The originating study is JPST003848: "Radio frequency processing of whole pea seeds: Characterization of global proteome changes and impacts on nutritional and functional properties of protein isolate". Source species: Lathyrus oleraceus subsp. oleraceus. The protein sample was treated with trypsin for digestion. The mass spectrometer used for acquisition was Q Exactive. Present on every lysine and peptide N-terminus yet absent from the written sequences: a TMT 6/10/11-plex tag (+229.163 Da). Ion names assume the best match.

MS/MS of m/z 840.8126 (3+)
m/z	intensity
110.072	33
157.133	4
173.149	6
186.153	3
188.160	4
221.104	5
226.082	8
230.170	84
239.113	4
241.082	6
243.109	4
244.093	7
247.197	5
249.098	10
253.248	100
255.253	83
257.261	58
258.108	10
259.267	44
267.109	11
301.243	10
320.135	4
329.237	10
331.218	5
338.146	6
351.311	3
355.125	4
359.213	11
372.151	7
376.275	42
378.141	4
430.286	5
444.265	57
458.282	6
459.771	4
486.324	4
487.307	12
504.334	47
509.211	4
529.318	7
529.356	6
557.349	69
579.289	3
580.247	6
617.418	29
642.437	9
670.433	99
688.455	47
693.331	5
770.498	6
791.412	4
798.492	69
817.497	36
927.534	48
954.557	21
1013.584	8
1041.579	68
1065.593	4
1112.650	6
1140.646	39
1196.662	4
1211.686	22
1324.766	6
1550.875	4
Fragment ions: y1 (376.275), y2 (504.334), y3 (617.418), y4 (688.455), y5 (817.497), y6 (954.557), y8 (1196.662), b1 (329.237), b2 (444.265), b3 (557.349), b4 (670.433), b5 (798.492), b6 (927.534), b7 (1041.579), b8 (1140.646), b9 (1211.686), b10 (1324.766), y2-H2O (486.324), y2-NH3 (487.307), y7-NH3 (1065.593), a1 (301.243), a3 (529.356), a4 (642.437), a5 (770.498), a7 (1013.584), a8 (1112.650), int EN-H2O (226.082), int HE-CO (239.113), int NQ (243.109), int EN (244.093), int HE-H2O (249.098), int QE (258.108), int HE (267.109), int HEA-H2O (320.135), int HEA (338.146), int QEN (372.151), int NQHE (509.211), immonium H (110.072), cleaved tag (230.170)
Candidate: VDLIQENVAINQHEAIQK (0.99)
Elemental formula: C105[13C]8H188N28[15N]2O34
Intensity explained: 71%
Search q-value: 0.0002
Order taken from the database: N11-Q12